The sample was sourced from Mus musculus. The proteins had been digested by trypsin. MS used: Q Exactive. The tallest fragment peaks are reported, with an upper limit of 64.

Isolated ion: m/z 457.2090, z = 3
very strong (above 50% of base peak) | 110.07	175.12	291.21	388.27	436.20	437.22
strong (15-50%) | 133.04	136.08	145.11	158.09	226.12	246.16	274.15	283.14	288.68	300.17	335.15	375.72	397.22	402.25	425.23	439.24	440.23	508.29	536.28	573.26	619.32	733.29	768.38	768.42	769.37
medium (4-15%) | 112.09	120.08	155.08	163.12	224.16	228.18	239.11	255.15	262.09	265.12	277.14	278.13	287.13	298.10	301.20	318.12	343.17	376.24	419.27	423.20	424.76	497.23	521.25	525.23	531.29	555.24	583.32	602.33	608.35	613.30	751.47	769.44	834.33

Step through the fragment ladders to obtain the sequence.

A precursor at m/z 457.2090 with charge 3+ means a neutral mass of 1368.605 Da.

Reading the y ions from the C-terminus, with water plus a proton (19.018) as the start:
y1 175.12: +156.10 = R
y2 335.15: +160.03 = C(+57.02)
y3 436.20: +101.05 = T
y4 573.26: +137.06 = H
y5 733.29: +160.03 = C(+57.02)
y6 834.33: +101.04 = T
From the final y ion to the full peptide (MH+): 535.28 = an unread stretch

We read the b series from the N-terminus, starting from a proton (1.007):
b1 274.15: +273.14 = E with the terminal +144.10
b2 437.22: +163.07 = Y
b3 536.28: +99.06 = V

It matches (itraq4)-EYVTC(cam)HTC(cam)R, which is 1368.604 Da by calculation.

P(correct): 99%
Ions assigned: 110.07 is Imm-H, 175.12 is y1+, 437.22 is b2+, 436.20 is y3+, 145.11 is tag ion, 274.15 is b1+, 573.26 is y4+, 536.28 is b3+, 136.08 is Imm-Y, 619.32 is b4-H2O+, 133.04 is Imm-C(cam), 158.09 is y1-NH3+, 508.29 is a3+, 335.15 is y2+, 246.16 is a1+, 733.29 is y5+, 834.33 is y6+, 278.13 is y4-H2O++, 287.13 is y4++, 298.10 is internal C(cam)H, 112.09 is Imm-R-NH3, 262.09 is internal TC(cam), 555.24 is y4-H2O+, 318.12 is y2-NH3+, 239.11 is internal HT